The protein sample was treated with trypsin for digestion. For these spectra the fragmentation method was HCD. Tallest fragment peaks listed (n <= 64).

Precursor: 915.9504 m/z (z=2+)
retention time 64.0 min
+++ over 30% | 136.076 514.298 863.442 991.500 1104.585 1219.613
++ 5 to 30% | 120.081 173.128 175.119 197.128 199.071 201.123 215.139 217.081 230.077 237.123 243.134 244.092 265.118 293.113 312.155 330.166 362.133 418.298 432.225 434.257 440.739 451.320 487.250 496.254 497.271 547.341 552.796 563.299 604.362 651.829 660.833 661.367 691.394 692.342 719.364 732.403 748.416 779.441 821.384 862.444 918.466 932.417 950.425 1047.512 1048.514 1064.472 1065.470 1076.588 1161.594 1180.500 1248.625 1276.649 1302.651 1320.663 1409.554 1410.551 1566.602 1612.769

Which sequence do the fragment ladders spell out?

A precursor at m/z 915.9504 with charge 2+ means a neutral mass of 1829.886 Da.

In the b series, reading runs from the N-terminus and begins at a proton (1.007):
b1 418.298: +417.291 = L/I with the terminal +304.21
b2 547.341: +129.043 = E
b3 604.362: +57.021 = G
b4 691.394: +87.032 = S
b5 748.416: +57.022 = G
b6 863.442: +115.026 = D
b7 991.500: +128.058 = Q
b8 1104.585: +113.085 = L/I
b9 1219.613: +115.028 = D
b10 1320.663: +101.050 = T
b12 1612.769: +292.106 = tentatively E + Y, order unknown
Interval from the last b ion to the full peptide (MH+ less H2O): 200.11 = tentatively L/I + S, or T + V, order unknown

The steps fix [TMTpro]-LEGSGDQLDT<gap 292.106><gap 200.11>, where a mass stands for residues that they leave open. Each L may be isoleucine.

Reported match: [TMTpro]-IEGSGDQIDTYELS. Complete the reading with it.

The gap of 292.106 is YE, calculated 292.106.
The gap of 200.11 is LS, calculated 200.116.
The peptide's calculated mass is 1829.886 Da.

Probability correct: 99%
Peak assignments: 136.076 Imm-Y | 199.071 int(DT-H2O) | 201.123 y(2)-H2O | 215.139 int(EL-CO) | 217.081 int(DT) | 237.123 int(TY-CO) | 243.134 int(EL) | 244.092 int(DQ) | 265.118 int(TY) | 293.113 int(YE) | 330.166 y(3)-H2O | 418.298 b(1) | 547.341 b(2) | 604.362 b(3) | 691.394 b(4) | 748.416 b(5) | 863.442 b(6) | 991.500 b(7) | 1065.470 y(9)-H2O | 1076.588 a(8) | 1104.585 b(8) | 1219.613 b(9) | 1302.651 b(10)-H2O | 1320.663 b(10) | 1612.769 b(12)